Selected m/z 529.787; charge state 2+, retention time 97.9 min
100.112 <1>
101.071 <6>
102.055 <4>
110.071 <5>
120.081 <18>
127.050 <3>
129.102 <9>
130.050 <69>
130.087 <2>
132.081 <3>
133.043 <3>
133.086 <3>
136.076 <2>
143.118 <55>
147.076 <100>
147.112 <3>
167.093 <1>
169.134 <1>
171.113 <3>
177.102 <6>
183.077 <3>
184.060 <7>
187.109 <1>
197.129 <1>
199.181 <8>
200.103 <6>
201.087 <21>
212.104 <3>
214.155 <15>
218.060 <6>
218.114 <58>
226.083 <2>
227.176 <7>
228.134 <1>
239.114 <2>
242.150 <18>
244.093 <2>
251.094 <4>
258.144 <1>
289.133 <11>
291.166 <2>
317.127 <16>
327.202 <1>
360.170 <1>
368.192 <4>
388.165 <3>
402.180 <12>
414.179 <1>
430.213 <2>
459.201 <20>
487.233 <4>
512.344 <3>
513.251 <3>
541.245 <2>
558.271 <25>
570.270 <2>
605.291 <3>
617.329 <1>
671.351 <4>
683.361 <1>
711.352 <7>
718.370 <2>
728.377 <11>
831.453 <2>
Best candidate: (+57.02)-LAC(+57.02)GVIGIAQ, probability 90%
PTMs: carbamidomethylation on the N-terminus and carbamidomethylation on C3; Chemical formula: C45H79N13O14S; Monoisotopic mass: 1057.5590 Da; Cleavages seen: 9 of 9; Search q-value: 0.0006; From protein: Superoxide dismutase [Cu-Zn] (SOD1, P00441); Position in protein: 145-154; Species: Homo sapiens; Precursor neutral mass: 1057.559 Da; Residues whose order the peaks leave open: none
Matched peaks:
- imm. Q, 101.07
- y1-NH3, 130.05
- imm. C(cam), 133.04
- a1, 143.12
- y1, 147.08
- b1, 171.11
- y2-H2O, 200.10
- y2-NH3, 201.09
- a2, 214.16
- int C(+57.02)G, 218.06
- y2, 218.11
- b2, 242.15
- int C(+57.02)GV, 317.13
- int GVIG, 327.20
- int AC(+57.02)GV, 388.17
- b3, 402.18
- int C(+57.02)GVI, 430.21
- b4, 459.20
- b5, 558.27
- b6, 671.35
- b7, 728.38

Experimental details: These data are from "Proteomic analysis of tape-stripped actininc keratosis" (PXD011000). Sample organism: Homo sapiens. Recorded for this sample: material: skin stratum corneum (tape strip); clinical group: actinic keratosis lesion. Digestion protease: trypsin. How were the spectra acquired? On Q Exactive, using HCD.